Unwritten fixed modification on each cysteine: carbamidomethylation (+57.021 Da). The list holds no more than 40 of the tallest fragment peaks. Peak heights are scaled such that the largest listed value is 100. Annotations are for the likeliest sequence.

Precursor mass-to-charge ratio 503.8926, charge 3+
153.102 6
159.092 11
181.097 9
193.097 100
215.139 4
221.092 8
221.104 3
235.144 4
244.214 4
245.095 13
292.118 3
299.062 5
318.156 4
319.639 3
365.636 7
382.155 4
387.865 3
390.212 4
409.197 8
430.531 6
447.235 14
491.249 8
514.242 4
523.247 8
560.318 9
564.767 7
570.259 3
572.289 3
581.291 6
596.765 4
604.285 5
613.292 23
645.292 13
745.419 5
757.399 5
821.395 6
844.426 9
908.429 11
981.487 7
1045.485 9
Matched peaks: {"imm. W": 159.092, "a2": 193.097, "b2": 221.092, "internal PM(ox)": 245.095, "internal PM(ox)H": 382.155, "y3": 390.212, "y12+++": 430.531, "y4": 447.235, "y10-CH4SO++": 491.249, "y10-H2O++": 514.242, "y10++": 523.247, "y5": 560.318, "y11-CH4SO++": 564.767, "y11++": 596.765, "y12-CH4SO++": 613.292, "y12++": 645.292, "y8-CH4SO": 757.399, "y8": 821.395, "y9-CH4SO": 844.426, "y9": 908.429, "y10-CH4SO": 981.487, "y10": 1045.485}
Suggested sequence: GYPM(ox)HSGGM(ox)LGGWK (confidence 99%)
Calculated mass: 1508.6541 Da; Error: +1.3 ppm; Cleavages seen: 8 of 13; From protein: NADP-dependent isopropanol dehydrogenase (ADH1, P35630); Residues: 104-117; Precursor neutral mass: 1508.656 Da

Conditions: Organism of origin: Entamoeba histolytica HM-1:IMSS. The sample: strain: HM-1:IMSS; material: trophozoites; genotype: empty vector (pEhEx-HA mock); treatment: DSP crosslinking; medium: BIS medium; extract: anti-HA co-immunoprecipitation eluate. Peptides were produced with trypsin as the protease. Data acquired on Orbitrap Fusion Lumos.